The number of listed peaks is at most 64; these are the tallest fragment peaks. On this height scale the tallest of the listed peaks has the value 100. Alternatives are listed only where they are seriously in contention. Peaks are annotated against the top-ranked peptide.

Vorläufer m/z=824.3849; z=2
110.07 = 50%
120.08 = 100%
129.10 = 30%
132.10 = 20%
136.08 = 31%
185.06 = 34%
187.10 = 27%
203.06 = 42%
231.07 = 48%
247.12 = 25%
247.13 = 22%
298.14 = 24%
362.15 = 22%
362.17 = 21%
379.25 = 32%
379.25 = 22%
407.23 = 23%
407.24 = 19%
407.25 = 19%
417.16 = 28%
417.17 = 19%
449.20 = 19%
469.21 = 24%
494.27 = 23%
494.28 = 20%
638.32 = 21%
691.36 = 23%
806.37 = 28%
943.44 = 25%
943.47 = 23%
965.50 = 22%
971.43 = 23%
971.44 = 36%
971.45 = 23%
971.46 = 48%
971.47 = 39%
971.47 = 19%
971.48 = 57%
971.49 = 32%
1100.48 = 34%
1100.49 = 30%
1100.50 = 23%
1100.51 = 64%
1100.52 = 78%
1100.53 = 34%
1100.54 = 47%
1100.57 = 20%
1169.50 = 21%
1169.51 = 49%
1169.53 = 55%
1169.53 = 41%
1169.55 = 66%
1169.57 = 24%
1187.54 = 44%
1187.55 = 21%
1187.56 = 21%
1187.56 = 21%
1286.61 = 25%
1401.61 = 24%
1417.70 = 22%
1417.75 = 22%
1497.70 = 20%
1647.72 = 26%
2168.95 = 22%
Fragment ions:
Imm-H	110.07
Imm-F	120.08
a2+	129.10
y1+	132.10
y2+	247.12
y3+	362.15
a4+	379.25
b4+	407.24
int(SVDD)	417.16
b5+	494.27
b7+	638.32
b8-H2O+	691.36
b9-H2O+	806.37
a10+	943.47
b10+	971.46
b11+	1100.50
b12-H2O+	1169.53
b12+	1187.54
b13+	1286.61
b14+	1401.61
Ranked matches: {"GVLHSGSADFESVDDL": "high"}
PTMs: none | Taxon: Homo sapiens

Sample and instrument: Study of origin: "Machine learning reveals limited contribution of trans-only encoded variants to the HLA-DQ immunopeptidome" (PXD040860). The sample material stems from Homo sapiens. Conditions of this sample: run type: fraction series; strain: IHW09063; material: HLA-homozygous B lymphoblastoid cells; medium: RPMI with 15% fetal bovine serum and sodium pyruvate; extract: HLA-DQ-bound peptides (SPVL3 antibody affinity eluate); fraction: RP-HPLC fraction 22. Sample preparation did not include digestion with a protease. MS/MS acquired on TripleTOF 5600.